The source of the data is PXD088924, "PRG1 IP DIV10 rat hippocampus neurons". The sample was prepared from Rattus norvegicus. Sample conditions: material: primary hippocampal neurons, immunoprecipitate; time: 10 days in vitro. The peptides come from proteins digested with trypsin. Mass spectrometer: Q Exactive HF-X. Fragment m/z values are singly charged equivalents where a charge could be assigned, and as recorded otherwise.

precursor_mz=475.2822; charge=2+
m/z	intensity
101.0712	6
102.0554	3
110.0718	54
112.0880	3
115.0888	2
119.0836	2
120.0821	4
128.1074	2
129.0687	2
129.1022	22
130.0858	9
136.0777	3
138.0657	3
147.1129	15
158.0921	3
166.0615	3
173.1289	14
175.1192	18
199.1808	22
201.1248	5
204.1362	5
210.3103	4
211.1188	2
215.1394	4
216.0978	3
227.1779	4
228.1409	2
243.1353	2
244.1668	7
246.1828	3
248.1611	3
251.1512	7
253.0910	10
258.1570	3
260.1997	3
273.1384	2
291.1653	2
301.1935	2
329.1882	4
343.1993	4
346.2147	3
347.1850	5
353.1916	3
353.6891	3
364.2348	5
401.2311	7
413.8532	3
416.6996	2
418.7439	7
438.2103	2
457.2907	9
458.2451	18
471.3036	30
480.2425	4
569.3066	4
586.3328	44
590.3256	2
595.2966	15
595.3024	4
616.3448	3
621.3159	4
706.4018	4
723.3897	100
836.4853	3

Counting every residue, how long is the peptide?
8 residues in total.

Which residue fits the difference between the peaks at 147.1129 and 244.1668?
The residue mass of proline (P) is 97.0528, which matches the gap of 97.0539.

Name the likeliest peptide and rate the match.
LLHDARPK [high]

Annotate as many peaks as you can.
723.3897 -> y6 | 110.0718 -> Imm-H | 586.3328 -> y5 | 471.3036 -> y4 | 199.1808 -> a2 | 129.1022 -> y1-H2O | 147.1129 -> y1 | 130.0858 -> y1-NH3 | 251.1512 -> int LH | 244.1668 -> y2 | 418.7439 -> y7++ | 364.2348 -> b3 | 569.3066 -> y5-NH3 | 706.4018 -> b6 | 227.1779 -> b2 | 112.0880 -> Imm-R-NH3 | 353.6891 -> y6-NH3++ | 836.4853 -> y7 | 353.1916 -> y6-H2O++